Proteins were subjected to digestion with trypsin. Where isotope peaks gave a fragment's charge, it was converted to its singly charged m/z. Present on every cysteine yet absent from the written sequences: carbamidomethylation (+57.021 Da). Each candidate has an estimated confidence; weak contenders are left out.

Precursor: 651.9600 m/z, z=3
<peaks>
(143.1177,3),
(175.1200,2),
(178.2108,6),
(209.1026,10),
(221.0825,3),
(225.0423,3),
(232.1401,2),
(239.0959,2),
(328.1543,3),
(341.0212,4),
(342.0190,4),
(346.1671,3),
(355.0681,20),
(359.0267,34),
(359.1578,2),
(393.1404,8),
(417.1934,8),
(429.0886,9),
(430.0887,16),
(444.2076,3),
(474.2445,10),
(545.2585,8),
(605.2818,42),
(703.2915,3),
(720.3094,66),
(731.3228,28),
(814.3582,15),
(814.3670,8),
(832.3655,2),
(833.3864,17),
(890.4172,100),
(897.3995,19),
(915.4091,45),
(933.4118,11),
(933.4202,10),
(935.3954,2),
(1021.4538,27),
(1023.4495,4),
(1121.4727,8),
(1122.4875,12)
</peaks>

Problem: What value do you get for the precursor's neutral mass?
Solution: The expression (m/z − 1.00728) × 3 evaluates to 1952.858 Da.

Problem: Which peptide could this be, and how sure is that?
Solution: AHHAQGETTMGLDMQNGR
Certainty: high, 99%
Not ruled out: none

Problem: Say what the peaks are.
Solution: {"890.4172": "y8", "720.3094": "y6", "915.4091": "b9-18", "605.2818": "y5", "731.3228": "b7", "1021.4538": "y9", "833.3864": "y7", "814.3582": "b8-18", "1122.4875": "y10", "933.4118": "y17-17^2+", "474.2445": "y4", "933.4202": "b9", "209.1026": "b2", "417.1934": "b4", "545.2585": "b5", "1121.4727": "b11", "328.1543": "b3-18", "346.1671": "b3", "703.2915": "y6-17", "832.3655": "b8", "232.1401": "y2", "175.1200": "y1"}

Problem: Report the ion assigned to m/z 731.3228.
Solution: The ion b7 accounts for m/z 731.3228: the first 7 residues (AHHAQGE), charge 1+.

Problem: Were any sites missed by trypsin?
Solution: It has none.